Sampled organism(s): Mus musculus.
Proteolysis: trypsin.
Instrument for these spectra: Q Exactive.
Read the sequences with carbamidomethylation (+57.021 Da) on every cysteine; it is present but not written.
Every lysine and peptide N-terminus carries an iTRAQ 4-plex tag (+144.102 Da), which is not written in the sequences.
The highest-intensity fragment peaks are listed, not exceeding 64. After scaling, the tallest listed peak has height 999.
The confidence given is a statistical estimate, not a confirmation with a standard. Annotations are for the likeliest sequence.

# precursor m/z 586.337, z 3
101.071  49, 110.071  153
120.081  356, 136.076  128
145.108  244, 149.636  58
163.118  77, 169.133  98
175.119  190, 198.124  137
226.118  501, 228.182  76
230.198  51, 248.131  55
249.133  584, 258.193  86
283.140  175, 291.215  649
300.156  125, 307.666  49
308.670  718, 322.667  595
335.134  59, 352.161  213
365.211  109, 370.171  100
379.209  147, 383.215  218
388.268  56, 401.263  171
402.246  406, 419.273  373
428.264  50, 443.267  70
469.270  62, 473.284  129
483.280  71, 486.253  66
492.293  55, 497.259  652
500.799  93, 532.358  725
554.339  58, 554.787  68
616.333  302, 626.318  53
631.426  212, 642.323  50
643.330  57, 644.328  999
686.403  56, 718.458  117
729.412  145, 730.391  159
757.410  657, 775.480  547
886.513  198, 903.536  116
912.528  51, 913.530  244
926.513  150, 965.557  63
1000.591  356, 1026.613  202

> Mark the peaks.
- y1, 291.215
- y2, 419.273
- y3, 532.358
- y4, 631.426
- y5, 718.458
- y6, 775.480
- y7, 903.536
- y8, 1000.591
- y8^2, 500.799
- b2, 383.215
- b3, 497.259
- b3^2, 249.133
- b4, 644.328
- b4^2, 322.667
- b5, 757.410
- b5^2, 379.209
- y2-18, 401.263
- y2-17, 402.246
- y7-17, 886.513
- y7-18^2, 443.267
- b4-18, 626.318
- b9-18^2, 554.787
- a4, 616.333
- a5, 729.412
- int. PQ-28, 198.124
- int. PQ, 226.118
- int. PQG, 283.140
- int. PQGS, 370.171
- Imm-Q, 101.071
- Imm-H, 110.071
- Imm-F, 120.081
- intact tag, 145.108

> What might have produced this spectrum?
THNFLPQGSVLQK
Match confidence: 0.99